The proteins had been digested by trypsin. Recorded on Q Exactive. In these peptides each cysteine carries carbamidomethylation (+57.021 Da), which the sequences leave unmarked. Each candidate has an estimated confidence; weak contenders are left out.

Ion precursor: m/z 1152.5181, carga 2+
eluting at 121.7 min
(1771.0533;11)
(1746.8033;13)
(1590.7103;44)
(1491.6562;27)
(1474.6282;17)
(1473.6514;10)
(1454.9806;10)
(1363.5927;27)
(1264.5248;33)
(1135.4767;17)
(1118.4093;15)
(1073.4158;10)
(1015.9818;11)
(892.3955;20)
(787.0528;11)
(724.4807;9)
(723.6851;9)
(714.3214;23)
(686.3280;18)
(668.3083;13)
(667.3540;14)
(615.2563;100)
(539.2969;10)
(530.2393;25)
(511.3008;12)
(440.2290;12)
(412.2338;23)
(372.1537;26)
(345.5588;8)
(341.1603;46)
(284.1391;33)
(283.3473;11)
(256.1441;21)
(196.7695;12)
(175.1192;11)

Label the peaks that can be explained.
668.3083 = y5, 892.3955 = y7, 1135.4767 = y9, 1264.5248 = y10, 1363.5927 = y11, 1491.6562 = y12, 1590.7103 = y13, 1746.8033 = y15, 372.1537 = b3, 615.2563 = b5, 714.3214 = b6, 1473.6514 = y12-H2O, 1474.6282 = y12-NH3, 686.3280 = a6, 256.1441 = PW-CO internal, 284.1391 = PW internal, 341.1603 = PWG internal, 440.2290 = PWGV internal, 539.2969 = PWGVV internal, 667.3540 = PWGVVQ internal

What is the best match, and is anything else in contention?
(pyro)-QYPWGVVQVENESHCDFVK (very high)